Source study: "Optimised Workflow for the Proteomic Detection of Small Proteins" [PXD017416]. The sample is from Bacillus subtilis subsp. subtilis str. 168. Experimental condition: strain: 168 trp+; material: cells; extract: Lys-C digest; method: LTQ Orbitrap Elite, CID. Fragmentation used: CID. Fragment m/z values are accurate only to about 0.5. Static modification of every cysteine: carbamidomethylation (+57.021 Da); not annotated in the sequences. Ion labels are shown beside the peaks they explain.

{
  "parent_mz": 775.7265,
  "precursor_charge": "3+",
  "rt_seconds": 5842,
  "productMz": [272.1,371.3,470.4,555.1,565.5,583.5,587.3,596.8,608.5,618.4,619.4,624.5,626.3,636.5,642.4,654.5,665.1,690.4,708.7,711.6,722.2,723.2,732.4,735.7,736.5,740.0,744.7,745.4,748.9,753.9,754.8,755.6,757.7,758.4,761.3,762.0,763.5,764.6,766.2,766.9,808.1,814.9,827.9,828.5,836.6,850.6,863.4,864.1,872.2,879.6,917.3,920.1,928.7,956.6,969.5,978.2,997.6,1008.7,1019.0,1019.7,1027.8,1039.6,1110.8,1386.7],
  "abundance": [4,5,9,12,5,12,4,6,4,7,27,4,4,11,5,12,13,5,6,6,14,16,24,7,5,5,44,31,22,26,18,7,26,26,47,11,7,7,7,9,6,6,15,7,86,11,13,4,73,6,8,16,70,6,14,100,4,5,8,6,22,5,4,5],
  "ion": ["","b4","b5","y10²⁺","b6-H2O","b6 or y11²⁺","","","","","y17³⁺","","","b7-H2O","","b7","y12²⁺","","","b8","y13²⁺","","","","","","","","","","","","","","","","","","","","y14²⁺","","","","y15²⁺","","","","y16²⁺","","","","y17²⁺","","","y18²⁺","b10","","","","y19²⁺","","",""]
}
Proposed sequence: TGLVVLAGK(carb)DYGMGSSRDWAAK
Confidence: high, 90%
Could also be: none in contention
Mods: carbamylation on K9; Elemental formula: C101H161N29O32S; Monoisotopic mass: 2324.1583 Da; Precursor error: -0.3 ppm